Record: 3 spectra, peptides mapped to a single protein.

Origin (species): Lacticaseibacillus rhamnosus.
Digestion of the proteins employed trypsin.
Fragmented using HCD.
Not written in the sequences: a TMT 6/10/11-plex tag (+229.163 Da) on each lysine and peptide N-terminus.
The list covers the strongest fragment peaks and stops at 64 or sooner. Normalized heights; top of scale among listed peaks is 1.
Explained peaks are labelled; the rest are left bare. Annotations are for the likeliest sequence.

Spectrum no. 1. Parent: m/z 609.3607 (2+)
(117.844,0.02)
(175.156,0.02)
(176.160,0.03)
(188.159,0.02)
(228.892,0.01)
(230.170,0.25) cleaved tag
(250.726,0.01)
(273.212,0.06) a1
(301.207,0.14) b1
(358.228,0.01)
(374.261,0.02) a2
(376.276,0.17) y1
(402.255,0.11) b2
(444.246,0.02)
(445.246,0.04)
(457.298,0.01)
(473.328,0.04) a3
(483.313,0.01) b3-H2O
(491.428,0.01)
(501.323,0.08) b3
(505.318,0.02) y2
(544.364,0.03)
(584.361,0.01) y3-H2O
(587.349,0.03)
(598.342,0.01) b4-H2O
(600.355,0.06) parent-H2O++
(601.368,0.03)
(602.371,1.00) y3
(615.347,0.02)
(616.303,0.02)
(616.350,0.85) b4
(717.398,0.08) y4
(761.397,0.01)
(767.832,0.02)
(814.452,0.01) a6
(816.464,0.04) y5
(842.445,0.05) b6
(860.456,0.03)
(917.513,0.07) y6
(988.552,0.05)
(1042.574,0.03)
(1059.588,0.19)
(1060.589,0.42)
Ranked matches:
1. ATVDPEK 0.99

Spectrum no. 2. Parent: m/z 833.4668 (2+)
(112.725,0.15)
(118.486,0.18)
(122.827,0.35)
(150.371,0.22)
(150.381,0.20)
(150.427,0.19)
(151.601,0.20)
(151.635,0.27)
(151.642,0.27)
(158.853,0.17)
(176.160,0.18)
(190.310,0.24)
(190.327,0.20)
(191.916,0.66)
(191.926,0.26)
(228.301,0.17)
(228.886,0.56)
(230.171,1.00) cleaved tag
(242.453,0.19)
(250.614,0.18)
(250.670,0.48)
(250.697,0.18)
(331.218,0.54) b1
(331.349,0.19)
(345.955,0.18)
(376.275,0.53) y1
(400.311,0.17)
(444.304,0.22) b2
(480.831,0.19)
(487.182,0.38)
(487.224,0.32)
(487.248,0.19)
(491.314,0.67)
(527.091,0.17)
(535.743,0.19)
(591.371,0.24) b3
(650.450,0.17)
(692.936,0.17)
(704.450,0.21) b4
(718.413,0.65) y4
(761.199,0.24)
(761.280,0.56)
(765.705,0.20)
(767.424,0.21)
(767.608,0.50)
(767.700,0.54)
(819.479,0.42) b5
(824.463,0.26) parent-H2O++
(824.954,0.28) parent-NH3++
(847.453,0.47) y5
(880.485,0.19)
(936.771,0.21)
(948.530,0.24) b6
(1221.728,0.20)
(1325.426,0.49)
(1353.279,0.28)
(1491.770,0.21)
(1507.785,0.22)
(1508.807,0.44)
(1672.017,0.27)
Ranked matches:
1. TLFLDEPMNK 0.99

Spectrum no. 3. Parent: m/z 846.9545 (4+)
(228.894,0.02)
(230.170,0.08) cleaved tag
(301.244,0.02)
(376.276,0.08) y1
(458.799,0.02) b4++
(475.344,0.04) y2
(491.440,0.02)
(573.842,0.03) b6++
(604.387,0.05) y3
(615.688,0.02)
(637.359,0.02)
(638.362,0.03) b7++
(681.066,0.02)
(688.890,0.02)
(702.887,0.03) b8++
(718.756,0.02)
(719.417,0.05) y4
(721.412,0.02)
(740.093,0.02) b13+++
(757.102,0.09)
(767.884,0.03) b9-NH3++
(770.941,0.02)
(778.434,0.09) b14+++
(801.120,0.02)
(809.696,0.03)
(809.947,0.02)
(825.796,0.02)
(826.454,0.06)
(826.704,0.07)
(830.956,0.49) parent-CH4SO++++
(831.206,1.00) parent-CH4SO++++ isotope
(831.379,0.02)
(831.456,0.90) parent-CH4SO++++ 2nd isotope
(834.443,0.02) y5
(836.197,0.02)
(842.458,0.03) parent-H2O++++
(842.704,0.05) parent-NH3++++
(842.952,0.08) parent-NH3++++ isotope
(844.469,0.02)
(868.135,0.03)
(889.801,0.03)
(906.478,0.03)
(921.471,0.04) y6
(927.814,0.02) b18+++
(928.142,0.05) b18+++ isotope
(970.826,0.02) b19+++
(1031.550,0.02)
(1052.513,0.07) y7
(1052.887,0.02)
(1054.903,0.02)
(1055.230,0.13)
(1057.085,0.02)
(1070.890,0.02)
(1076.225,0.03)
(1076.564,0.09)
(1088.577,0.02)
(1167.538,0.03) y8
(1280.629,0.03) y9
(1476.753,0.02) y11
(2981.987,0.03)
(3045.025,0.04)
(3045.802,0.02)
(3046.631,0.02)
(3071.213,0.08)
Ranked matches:
1. DTIKTEEEM[Oxidation]KPVLDMSDDEVK 0.99

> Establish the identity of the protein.
Uncharacterized protein (BWR10_11775, A0A0E3CPJ0).

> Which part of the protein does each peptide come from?
ATVDPEK (2-8), TLFLDEPMNK (9-18), DTIKTEEEMKPVLDMSDDEVK (44-64).

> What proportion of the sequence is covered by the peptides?
52% of the protein: 38 of 73 residues.